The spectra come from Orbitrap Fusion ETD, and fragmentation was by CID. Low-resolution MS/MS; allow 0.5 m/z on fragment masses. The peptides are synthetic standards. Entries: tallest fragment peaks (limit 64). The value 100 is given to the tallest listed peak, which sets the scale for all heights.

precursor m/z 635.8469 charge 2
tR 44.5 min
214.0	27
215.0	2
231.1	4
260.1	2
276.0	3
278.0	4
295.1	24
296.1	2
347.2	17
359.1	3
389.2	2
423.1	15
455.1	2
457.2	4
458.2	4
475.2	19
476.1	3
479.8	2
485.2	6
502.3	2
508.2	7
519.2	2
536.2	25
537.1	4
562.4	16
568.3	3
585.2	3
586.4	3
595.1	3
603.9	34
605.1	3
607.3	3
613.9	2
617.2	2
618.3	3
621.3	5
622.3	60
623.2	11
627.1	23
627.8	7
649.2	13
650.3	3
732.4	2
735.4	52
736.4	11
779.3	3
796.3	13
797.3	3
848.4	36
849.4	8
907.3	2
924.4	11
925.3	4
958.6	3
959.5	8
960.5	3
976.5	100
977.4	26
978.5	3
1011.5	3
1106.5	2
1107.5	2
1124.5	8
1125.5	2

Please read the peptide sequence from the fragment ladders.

Precursor neutral mass is 1269.679 Da (m/z 635.8469, charge state 2+).

y-ion ladder, read starting at the C-terminus, from H2O plus a proton (19.018):
y2 260.1: +241.1 = tentatively K/Q + L/I, order unknown
y3 347.2: +87.1 = S
y4 475.2: +128.0 = K/Q
y5 622.3: +147.1 = F
y6 735.4: +113.1 = L/I
y7 848.4: +113.0 = L/I
y8 976.5: +128.1 = K/Q
Between the last y ion and the whole peptide (MH+): 294.2 = tentatively F + F, or F + M(+15.99), or M + Y, or M(+15.99) + M(+15.99), order unknown

b ions, from the N-terminus, starting at a proton (1.007):
b2 295.1: +294.1 = tentatively F + F, or F + M(+15.99), or M + Y, or M(+15.99) + M(+15.99), order unknown
b3 423.1: +128.0 = K/Q
b4 536.2: +113.1 = L/I
b5 649.2: +113.0 = L/I
b6 796.3: +147.1 = F
b7 924.4: +128.1 = K/Q
b8 1011.5: +87.1 = S
b9 1124.5: +113.0 = L/I
MH+ - H2O - last b ion: 128.2 = K/Q

These singly charged ions give only part of the sequence: [294.1](K/Q)LLF(K/Q)SL(K/Q). L is written for L/I.

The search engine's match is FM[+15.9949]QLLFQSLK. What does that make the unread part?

294.1 Da is FM[+15.9949], whose residues add up to 294.104.
Its calculated mass is 1269.679 Da, and the precursor gives 1269.679.

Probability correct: 0.99
Fragment annotation: 260.1 is y2, 347.2 is y3, 475.2 is y4, 622.3 is y5, 735.4 is y6, 848.4 is y7, 976.5 is y8, 562.4 is y9^2+, 295.1 is b2, 423.1 is b3, 536.2 is b4, 649.2 is b5, 796.3 is b6, 924.4 is b7, 1011.5 is b8, 1124.5 is b9, 457.2 is y4-18, 958.6 is y8-18, 959.5 is y8-17, 278.0 is b2-17, 519.2 is b4-17, 779.3 is b6-17, 907.3 is b7-17, 1107.5 is b9-17, 508.2 is a4, 621.3 is a5, 627.1 is precursor-18^2+, 476.1 is y4 iso1, 537.1 is b4 iso1, 623.2 is y5 iso1, 650.3 is b5 iso1, 736.4 is y6 iso1, 797.3 is b6 iso1, 849.4 is y7 iso1, 925.3 is b7 iso1, 960.5 is y8-17 iso1, 977.4 is y8 iso1, 1125.5 is b9 iso1